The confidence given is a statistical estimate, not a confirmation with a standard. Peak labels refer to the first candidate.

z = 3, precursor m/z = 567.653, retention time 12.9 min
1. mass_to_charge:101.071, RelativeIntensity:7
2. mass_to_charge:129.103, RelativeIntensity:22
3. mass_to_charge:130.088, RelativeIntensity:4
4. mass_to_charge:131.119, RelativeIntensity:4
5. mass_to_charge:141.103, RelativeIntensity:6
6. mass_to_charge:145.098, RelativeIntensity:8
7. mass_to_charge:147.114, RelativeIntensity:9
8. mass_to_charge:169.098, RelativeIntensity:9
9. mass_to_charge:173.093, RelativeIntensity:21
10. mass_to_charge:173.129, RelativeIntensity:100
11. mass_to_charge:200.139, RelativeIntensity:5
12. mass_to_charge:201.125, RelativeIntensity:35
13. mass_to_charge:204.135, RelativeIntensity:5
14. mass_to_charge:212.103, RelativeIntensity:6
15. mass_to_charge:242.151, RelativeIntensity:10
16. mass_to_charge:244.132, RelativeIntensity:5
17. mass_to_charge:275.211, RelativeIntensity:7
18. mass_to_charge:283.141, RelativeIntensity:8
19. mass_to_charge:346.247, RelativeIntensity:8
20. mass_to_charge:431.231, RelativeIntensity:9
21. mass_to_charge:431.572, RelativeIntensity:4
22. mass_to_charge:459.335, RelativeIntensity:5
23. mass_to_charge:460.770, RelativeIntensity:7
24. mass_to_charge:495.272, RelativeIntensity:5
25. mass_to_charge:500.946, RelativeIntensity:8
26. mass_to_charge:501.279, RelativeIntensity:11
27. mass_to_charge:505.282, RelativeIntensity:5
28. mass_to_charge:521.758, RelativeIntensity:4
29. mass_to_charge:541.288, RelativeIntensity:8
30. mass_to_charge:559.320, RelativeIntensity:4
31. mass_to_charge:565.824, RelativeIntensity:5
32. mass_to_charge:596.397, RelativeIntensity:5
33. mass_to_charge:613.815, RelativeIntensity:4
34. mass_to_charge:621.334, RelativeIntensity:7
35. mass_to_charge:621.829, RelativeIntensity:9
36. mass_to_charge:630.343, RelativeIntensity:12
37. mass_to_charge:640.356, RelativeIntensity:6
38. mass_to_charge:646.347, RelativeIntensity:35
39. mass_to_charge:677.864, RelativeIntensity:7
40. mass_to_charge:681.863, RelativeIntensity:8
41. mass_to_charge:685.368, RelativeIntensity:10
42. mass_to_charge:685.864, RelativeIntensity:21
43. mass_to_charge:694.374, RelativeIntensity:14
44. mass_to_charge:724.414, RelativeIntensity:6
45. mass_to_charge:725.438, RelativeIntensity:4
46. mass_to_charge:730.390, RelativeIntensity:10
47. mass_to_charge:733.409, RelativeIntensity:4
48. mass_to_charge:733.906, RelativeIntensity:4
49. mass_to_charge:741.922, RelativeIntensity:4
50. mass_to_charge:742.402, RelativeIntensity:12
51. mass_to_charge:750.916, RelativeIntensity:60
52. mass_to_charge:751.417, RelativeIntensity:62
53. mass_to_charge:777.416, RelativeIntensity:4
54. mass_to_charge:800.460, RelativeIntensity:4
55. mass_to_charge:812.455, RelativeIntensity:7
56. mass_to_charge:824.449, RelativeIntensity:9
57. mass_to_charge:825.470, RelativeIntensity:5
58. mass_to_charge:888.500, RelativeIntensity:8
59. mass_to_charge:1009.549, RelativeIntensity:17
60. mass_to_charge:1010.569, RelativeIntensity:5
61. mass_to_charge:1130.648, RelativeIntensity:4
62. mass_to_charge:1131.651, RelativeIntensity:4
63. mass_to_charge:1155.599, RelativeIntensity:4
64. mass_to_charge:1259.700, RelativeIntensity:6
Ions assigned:
| m/z | ion |
|---|---|
| 147.11 | y1 +K |
| 275.21 | y2 +K |
| 346.25 | y3 +A |
| 459.34 | y4 +I |
| 596.40 | y5 +H |
| 725.44 | y6 +E |
| 888.50 | y7 +Y |
| 1130.65 | y9 +NK |
| 565.82 | y9^2 |
| 1259.70 | y10 +E |
| 630.34 | y10^2 |
| 694.37 | y11^2 +Q |
| 750.92 | y12^2 +L |
| 500.95 | y12^3 |
| 800.46 | y13^2 +V |
| 201.13 | b2 +TV |
| 129.10 | y1-18 |
| 130.09 | y1-17 |
| 621.33 | y10-18^2 |
| 621.83 | y10-17^2 |
| 685.37 | y11-18^2 |
| 685.86 | y11-17^2 |
| 741.92 | y12-18^2 |
| 742.40 | y12-17^2 |
| 173.13 | a2 |
| 200.14 | internal-AK |
| 242.15 | internal-LQ |
| 101.07 | Q immonium |
| 501.28 | y12^3 isotope |
| 751.42 | y12^2 isotope |
| 1131.65 | y9 isotope |
Best hit: TVLQENKYEHIAKK (0.99)
Formula: C76H125N21O23
Calculated monoisotopic mass: 1699.9257 Da
Share of listed intensity explained: 66%
Cleavages seen: 12 of 13
From protein: Phosphoenolpyruvate synthase (C3Y92_12885, A0A4P6HLI7)
Neutral mass: 1699.937 Da

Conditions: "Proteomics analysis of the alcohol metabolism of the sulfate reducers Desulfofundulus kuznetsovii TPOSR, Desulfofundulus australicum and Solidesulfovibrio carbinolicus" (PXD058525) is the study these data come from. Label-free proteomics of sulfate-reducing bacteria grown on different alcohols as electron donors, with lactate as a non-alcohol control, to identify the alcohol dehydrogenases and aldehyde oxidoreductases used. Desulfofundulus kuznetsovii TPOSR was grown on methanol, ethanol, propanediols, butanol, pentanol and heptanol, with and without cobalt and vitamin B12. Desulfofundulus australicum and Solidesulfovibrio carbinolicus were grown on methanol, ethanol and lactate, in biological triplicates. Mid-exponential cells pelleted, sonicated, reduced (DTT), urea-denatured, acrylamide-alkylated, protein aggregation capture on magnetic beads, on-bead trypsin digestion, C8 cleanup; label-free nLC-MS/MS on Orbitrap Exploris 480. Conditions of this sample: material: cells; genotype: wild type; treatment: electron donor: methanol; dose: 20 mM; medium: sulfate basal medium with cobalt and vitamin B12; time: mid-exponential phase. Protease used: trypsin. Fragment spectra were generated by HCD and measured on Orbitrap Exploris 480.